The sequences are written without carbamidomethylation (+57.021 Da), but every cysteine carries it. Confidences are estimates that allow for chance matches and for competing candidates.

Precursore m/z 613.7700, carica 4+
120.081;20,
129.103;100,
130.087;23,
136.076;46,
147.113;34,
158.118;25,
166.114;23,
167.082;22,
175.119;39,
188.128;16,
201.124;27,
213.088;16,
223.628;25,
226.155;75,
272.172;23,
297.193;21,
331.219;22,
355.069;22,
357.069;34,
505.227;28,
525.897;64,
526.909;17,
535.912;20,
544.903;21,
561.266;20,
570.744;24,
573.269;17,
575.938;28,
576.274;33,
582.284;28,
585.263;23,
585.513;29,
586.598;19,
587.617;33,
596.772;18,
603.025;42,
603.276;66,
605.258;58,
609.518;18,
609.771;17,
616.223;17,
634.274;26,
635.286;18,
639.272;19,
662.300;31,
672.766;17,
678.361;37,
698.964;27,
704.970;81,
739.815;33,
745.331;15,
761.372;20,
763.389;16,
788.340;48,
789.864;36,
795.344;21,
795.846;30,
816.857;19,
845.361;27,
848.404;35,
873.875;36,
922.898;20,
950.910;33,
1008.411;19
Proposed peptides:
1) (+43.01)-APKPDGPGGGPGGSHMGGNYGDDRR [0.90]
Calculated mass: 2451.0734 Da
Precursor mass error: -9.2 ppm
Share of listed intensity explained: 37%
Bond coverage: 14 of 24
Protein: RNA-binding protein FUS (FUS, P35637)
Protein positions: 449-473
Protein's organism: Homo sapiens
Stretches of unproven order: P2-K3, P4-D5, G6-P7, G12-S14, G17-D22
Fragment annotation:
120.081;20 = ?,
129.103;100 = ?,
130.087;23 = ?,
136.076;46 = Imm-Y,
147.113;34 = ?,
158.118;25 = ?,
166.114;23 = y2^2+,
167.082;22 = ?,
175.119;39 = y1,
188.128;16 = ?,
201.124;27 = ?,
213.088;16 = ?,
223.628;25 = y3^2+,
226.155;75 = ?,
272.172;23 = ?,
297.193;21 = ?,
331.219;22 = y2,
355.069;22 = ?,
357.069;34 = ?,
505.227;28 = y9^2+,
525.897;64 = y15^3+,
526.909;17 = ?,
535.912;20 = ?,
544.903;21 = y16^3+,
561.266;20 = ?,
570.744;24 = y10^2+,
573.269;17 = ?,
575.938;28 = ?,
576.274;33 = ?,
582.284;28 = ?,
585.263;23 = y24^4+,
585.513;29 = y24^4+ 13C,
586.598;19 = ?,
587.617;33 = ?,
596.772;18 = ?,
603.025;42 = ?,
603.276;66 = ?,
605.258;58 = ?,
609.518;18 = precursor-17^4+,
609.771;17 = precursor-17^4+ 13C,
616.223;17 = ?,
634.274;26 = y20^3+,
635.286;18 = ?,
639.272;19 = y11^2+,
662.300;31 = ?,
672.766;17 = ?,
678.361;37 = ?,
698.964;27 = ?,
704.970;81 = y22^3+,
739.815;33 = y14^2+,
745.331;15 = ?,
761.372;20 = ?,
763.389;16 = ?,
788.340;48 = y15^2+,
789.864;36 = ?,
795.344;21 = ?,
795.846;30 = ?,
816.857;19 = y16^2+,
845.361;27 = y17^2+,
848.404;35 = ?,
873.875;36 = y18^2+,
922.898;20 = ?,
950.910;33 = y20^2+,
1008.411;19 = ?

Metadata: Sample organism: Homo sapiens. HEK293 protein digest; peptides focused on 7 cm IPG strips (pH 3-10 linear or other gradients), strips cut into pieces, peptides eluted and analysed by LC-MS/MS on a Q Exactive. Sample details: run type: fraction series; strain: HEK293; material: cells; dose: 250 µg peptide; fraction: 04. Peptides were produced with trypsin as the protease. Dissociation method: HCD.